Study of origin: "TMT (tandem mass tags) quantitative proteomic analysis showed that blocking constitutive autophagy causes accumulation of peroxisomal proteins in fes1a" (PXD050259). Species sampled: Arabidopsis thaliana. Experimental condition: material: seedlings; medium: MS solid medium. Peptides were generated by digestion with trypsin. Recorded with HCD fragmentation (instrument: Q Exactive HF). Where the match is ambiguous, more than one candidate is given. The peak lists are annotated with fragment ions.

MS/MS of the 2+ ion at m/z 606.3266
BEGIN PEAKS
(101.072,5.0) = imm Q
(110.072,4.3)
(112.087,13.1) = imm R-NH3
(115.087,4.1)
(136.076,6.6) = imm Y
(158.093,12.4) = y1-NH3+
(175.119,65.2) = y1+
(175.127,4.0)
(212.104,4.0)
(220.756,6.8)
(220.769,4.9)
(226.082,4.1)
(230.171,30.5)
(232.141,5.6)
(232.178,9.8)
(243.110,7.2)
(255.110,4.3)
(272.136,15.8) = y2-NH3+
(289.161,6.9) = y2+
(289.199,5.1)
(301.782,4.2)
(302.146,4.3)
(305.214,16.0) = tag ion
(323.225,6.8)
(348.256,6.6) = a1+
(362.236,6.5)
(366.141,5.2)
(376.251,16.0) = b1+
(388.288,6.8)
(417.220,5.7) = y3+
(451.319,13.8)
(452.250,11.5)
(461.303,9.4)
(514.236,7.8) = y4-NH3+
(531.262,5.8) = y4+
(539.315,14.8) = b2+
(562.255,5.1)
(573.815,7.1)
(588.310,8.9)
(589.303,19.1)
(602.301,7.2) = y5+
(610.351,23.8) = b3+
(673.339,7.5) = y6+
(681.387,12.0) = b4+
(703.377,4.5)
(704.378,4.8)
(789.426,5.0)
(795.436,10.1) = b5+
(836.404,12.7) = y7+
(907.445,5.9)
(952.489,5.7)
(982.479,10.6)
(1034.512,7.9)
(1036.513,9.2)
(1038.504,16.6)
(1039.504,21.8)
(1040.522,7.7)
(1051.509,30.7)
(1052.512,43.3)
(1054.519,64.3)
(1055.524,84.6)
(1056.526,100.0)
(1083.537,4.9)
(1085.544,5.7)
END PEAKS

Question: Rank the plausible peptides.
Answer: [+304.2071]-AYAANQNR
Estimated confidence: 99%
Lower-ranked matches: none close

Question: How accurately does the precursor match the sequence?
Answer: m/z calculated: 606.3262. Resulting error: +0.6 ppm.

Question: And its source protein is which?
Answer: Ubiquitin C-terminal hydrolase 12 (UBP12, Q9FPT1), residues 1098 to 1105 (shared; other genes: 6).

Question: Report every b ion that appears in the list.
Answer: b1, b2, b3, b4 and b5.